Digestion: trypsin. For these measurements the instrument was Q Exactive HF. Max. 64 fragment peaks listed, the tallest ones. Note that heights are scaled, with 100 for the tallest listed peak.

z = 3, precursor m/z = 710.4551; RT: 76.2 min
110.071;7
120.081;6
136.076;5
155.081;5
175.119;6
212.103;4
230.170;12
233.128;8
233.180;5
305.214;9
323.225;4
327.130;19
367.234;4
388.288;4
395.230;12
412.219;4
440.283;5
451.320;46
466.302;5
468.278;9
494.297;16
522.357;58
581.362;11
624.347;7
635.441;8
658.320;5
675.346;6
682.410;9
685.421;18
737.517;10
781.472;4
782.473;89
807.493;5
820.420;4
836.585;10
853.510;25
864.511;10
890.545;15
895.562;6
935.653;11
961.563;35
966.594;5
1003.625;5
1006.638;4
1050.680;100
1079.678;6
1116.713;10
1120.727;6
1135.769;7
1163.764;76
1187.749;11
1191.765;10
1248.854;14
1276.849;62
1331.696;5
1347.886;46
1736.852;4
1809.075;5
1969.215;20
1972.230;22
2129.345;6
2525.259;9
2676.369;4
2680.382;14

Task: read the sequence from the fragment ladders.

Precursor m/z 710.4551 at 3+ works out to 2128.343 Da neutral mass.

y series, read from the C-terminus, beginning at water plus a proton (19.018):
y1 451.320: +432.302 = K(+304.21)
y2 522.357: +71.037 = A
y3 685.421: +163.064 = Y
y4 782.473: +97.052 = P
y5 853.510: +71.037 = A
y6 966.594: +113.084 = L/I
y7 1079.678: +113.084 = L/I
Final y -> MH+: 1049.67 = an unread stretch

b ions in order from the N-terminus, measured from a proton (1.007):
b1 737.517: +736.510 = K(+304.21) with the terminal +304.21
b2 836.585: +99.068 = V
b3 935.653: +99.068 = V
b4 1050.680: +115.027 = D
b5 1163.764: +113.084 = L/I
b6 1276.849: +113.085 = L/I
b7 1347.886: +71.037 = A

Peptide: [TMTpro]-K[TMTpro]VVDLLAPYAK[TMTpro] | calculated mass: 2128.344 Da. The ladders do not distinguish L from I.

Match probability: 99%
Ions assigned:
136.076	Imm-Y
305.214	whole tag
451.320	y1
522.357	y2
685.421	y3
737.517	b1
782.473	y4
836.585	b2
853.510	y5
935.653	b3
966.594	y6
1050.680	b4
1079.678	y7
1135.769	a5
1163.764	b5
1248.854	a6
1276.849	b6
1347.886	b7
2129.345	p